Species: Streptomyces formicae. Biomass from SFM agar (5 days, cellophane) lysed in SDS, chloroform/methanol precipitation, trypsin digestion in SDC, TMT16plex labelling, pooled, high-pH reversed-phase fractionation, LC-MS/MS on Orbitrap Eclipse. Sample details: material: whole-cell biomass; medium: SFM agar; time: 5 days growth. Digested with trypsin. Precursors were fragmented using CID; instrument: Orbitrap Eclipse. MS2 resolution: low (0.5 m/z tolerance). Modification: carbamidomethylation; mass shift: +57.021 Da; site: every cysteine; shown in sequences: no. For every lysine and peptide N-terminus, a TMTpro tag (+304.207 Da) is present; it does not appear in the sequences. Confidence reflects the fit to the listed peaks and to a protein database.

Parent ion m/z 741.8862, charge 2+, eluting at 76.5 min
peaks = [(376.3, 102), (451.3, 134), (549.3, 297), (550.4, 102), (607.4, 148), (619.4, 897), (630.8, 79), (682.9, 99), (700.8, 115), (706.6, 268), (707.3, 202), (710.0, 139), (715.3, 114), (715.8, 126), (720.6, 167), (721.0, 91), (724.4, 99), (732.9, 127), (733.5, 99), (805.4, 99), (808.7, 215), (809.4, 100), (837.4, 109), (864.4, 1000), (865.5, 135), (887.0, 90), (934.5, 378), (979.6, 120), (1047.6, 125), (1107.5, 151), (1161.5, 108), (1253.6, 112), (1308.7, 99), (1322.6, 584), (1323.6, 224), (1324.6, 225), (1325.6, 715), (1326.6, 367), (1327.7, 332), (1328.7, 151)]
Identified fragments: [(549.3, "y4"), (864.4, "y6 +WE"), (979.6, "y7 +D"), (1107.5, "y8 +Q"), (376.3, "b1 +A"), (619.4, "b3 +QD"), (805.4, "b4 +W"), (934.5, "b5 +E"), (1047.6, "b6 +L"), (1161.5, "b7 +N"), (1308.7, "b8 +F"), (732.9, "prec-H2O^2+"), (550.4, "y4 isotope"), (865.5, "y6 isotope")]
Top candidate: AQDWELNFR
ID confidence: 0.99
Modified residues: only the fixed ones; Calculated mass: 1481.7588 Da; Error: -0.6 ppm; Explained intensity: 42%; Bond coverage: 8 of 8; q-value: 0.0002; Precursor neutral mass: 1481.758 Da